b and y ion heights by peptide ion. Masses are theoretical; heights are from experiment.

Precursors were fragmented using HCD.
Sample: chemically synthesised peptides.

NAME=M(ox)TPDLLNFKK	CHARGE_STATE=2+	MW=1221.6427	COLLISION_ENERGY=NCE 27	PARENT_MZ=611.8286
[147.1128, 54] <y1>,
[249.0903, 470] <b2>,
[275.2078, 29] <y2>,
[422.2762, 25] <y3>,
[439.2607, 10] <y7(2+)>,
[461.1701, 17] <b4>,
[487.7871, 346] <y8(2+)>,
[536.3191, 53] <y4>,
[538.3110, 23] <y9(2+)>,
[574.2542, 10] <b5>,
[649.4032, 57] <y5>,
[687.3382, 7] <b6>,
[762.4872, 101] <y6>,
[801.3811, 8] <b7>,
[877.5142, 49] <y7>,
[948.4495, 14] <b8>,
[974.5670, 999] <y8>,
[1075.6146, 34] <y9>

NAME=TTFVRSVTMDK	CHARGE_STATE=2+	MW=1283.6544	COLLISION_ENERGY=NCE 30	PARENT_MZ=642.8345
[147.1128, 999] <y1>,
[262.1397, 578] <y2>,
[350.1711, 84] <b3>,
[393.1802, 332] <y3>,
[494.2279, 187] <y4>,
[541.7868, 115] <y9(2+)>,
[592.3106, 138] <y10(2+)>,
[791.4410, 169] <b7>,
[892.4887, 185] <b8>,
[1023.5292, 304] <b9>,
[1082.5663, 348] <y9>,
[1138.5562, 806] <b10>

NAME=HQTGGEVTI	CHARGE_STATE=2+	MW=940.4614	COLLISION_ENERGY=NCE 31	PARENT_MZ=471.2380
[132.1019, 422] <y1>,
[233.1496, 628] <y2>,
[266.1248, 401] <b2>,
[305.6326, 28] <b6(2+)>,
[367.1725, 67] <b3>,
[405.6907, 160] <b8(2+)>,
[424.1939, 46] <b4>,
[481.2154, 103] <b5>,
[610.2579, 999] <b6>,
[709.3264, 586] <b7>,
[810.3741, 128] <b8>

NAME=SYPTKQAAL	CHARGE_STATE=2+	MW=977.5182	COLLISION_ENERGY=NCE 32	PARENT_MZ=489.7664
[132.1019, 152] <y1>,
[203.1390, 74] <y2>,
[251.1026, 150] <b2>,
[274.1761, 6] <y3>,
[348.1554, 9] <b3>,
[364.7187, 999] <y7(2+)>,
[402.2347, 48] <y4>,
[446.2504, 10] <y8(2+)>,
[530.3297, 180] <y5>,
[631.3774, 241] <y6>,
[705.3566, 11] <b6>,
[728.4301, 617] <y7>,
[776.3937, 14] <b7>,
[847.4308, 15] <b8>

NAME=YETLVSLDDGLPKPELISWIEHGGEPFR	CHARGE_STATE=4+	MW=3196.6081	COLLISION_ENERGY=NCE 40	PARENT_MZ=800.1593
[175.1190, 245] <y1>,
[293.1132, 999] <b2>,
[322.1874, 28] <y2>,
[394.1609, 472] <b3>,
[400.1959, 278] <y7(2+)>,
[419.2401, 454] <y3>,
[464.7172, 52] <y8(2+)>,
[507.2449, 32] <b4>,
[521.2593, 62] <y9(2+)>,
[548.2827, 26] <y4>,
[589.6335, 18] <y15(3+)>,
[605.3042, 131] <y5>,
[614.2989, 27] <y10(2+)>,
[632.3318, 15] <y16(3+)>,
[657.8149, 68] <y11(2+)>,
[662.3256, 553] <y6>,
[714.3569, 26] <y12(2+)>,
[770.8990, 29] <y13(2+)>,
[799.3846, 458] <y7>,
[835.4203, 37] <y14(2+)>,
[865.1110, 29] <b23(3+)>,
[883.9467, 209] <y15(2+)>,
[928.4272, 354] <y8>,
[947.9941, 42] <y16(2+)>,
[996.5205, 90] <y17(2+)>,
[1041.5112, 164] <y9>,
[1139.0868, 20] <y20(2+)>,
[1196.6002, 22] <y21(2+)>,
[1227.5906, 105] <y10>,
[1296.6583, 31] <y23(2+)>,
[1314.6226, 270] <y11>,
[1427.7067, 83] <y12>,
[1540.7906, 43] <y13>,
[1766.8860, 118] <y15>

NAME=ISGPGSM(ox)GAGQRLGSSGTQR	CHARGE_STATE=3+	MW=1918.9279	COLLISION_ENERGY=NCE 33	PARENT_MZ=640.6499
[175.1190, 75] <y1>,
[201.1234, 202] <b2>,
[258.1448, 27] <b3>,
[461.2467, 14] <y4>,
[481.2623, 53] <y9(2+)>,
[545.2916, 36] <y10(2+)>,
[548.2787, 37] <y5>,
[573.8024, 279] <y11(2+)>,
[609.3209, 173] <y12(2+)>,
[635.3107, 70] <y6>,
[637.8316, 984] <y13(2+)>,
[692.3322, 94] <y7>,
[711.3493, 471] <y14(2+)>,
[754.8654, 450] <y15(2+)>,
[783.3761, 855] <y16(2+)>,
[805.4163, 49] <y8>,
[831.9025, 368] <y17(2+)>,
[860.4132, 810] <y18(2+)>,
[903.9292, 999] <y19(2+)>

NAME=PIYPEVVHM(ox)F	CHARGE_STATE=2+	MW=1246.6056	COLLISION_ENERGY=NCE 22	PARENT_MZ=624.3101
[166.0863, 94] <y1>,
[211.1441, 613] <b2>,
[313.1216, 64] <y2>,
[374.2074, 572] <b3>,
[437.7100, 75] <y7(2+)>,
[450.1806, 95] <y3>,
[468.2529, 29] <b8(2+)>,
[519.2417, 349] <y8(2+)>,
[541.7706, 193] <b9(2+)>,
[549.2490, 49] <y4>,
[600.3028, 21] <b5>,
[648.3174, 29] <y5>,
[699.3712, 41] <b6>,
[777.3600, 20] <y6>,
[798.4396, 54] <b7>,
[874.4128, 999] <y7>,
[935.4985, 88] <b8>,
[1037.4761, 710] <y8>,
[1082.5339, 43] <b9>,
[1150.5602, 60] <y9>

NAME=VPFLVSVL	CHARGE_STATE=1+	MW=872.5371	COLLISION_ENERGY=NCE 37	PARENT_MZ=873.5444
[132.1019, 9] <y1>,
[197.1284, 853] <b2>,
[231.1703, 36] <y2>,
[318.2024, 8] <y3>,
[344.1969, 999] <b3>,
[457.2809, 713] <b4>,
[556.3494, 44] <b5>,
[643.3813, 17] <b6>

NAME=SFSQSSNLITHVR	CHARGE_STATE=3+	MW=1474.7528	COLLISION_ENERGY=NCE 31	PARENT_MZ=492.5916
[175.1190, 441] <y1>,
[235.1077, 311] <b2>,
[256.6506, 62] <y4(2+)>,
[274.1874, 125] <y2>,
[322.1397, 51] <b3>,
[411.2463, 200] <y3>,
[470.2722, 107] <y8(2+)>,
[512.2939, 999] <y4>,
[513.7881, 260] <y9(2+)>,
[621.3335, 263] <y11(2+)>,
[625.3780, 622] <y5>,
[738.4621, 187] <y6>,
[852.5050, 128] <y7>,
[939.5370, 194] <y8>,
[1026.5691, 385] <y9>

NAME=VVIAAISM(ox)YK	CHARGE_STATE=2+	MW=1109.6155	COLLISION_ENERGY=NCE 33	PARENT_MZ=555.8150
[147.1128, 408] <y1>,
[199.1441, 999] <b2>,
[310.1761, 256] <y2>,
[312.2282, 185] <b3>,
[383.2653, 86] <b4>,
[454.3024, 45] <b5>,
[457.2115, 166] <y3>,
[544.2436, 541] <y4>,
[657.3276, 333] <y5>,
[728.3647, 795] <y6>,
[799.4019, 962] <y7>,
[912.4859, 776] <y8>,
[1011.5543, 111] <y9>

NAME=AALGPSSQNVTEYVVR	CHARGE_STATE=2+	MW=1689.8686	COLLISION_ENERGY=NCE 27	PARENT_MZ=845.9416
[143.0815, 16] <b2>,
[175.1190, 180] <y1>,
[256.1656, 42] <b3>,
[274.1874, 101] <y2>,
[313.1870, 118] <b4>,
[373.2558, 124] <y3>,
[410.2398, 39] <b5>,
[497.2718, 37] <b6>,
[536.3191, 100] <y4>,
[665.3617, 89] <y5>,
[689.8517, 949] <y12(2+)>,
[718.3624, 999] <y13(2+)>,
[766.4094, 448] <y6>,
[774.9045, 637] <y14(2+)>,
[810.4230, 44] <y15(2+)>,
[865.4778, 148] <y7>,
[925.4738, 43] <b10>,
[979.5208, 289] <y8>,
[1107.5793, 209] <y9>,
[1155.5641, 36] <b12>,
[1194.6113, 174] <y10>,
[1281.6433, 91] <y11>,
[1378.6962, 341] <y12>,
[1435.7175, 217] <y13>

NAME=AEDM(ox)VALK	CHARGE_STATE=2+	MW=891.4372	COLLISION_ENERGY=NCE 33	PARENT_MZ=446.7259
[147.1128, 999] <y1>,
[201.0870, 615] <b2>,
[260.1969, 347] <y2>,
[316.1139, 164] <b3>,
[331.2340, 413] <y3>,
[430.3024, 121] <y4>,
[562.2177, 102] <b5>,
[692.3647, 828] <y6>,
[821.4073, 233] <y7>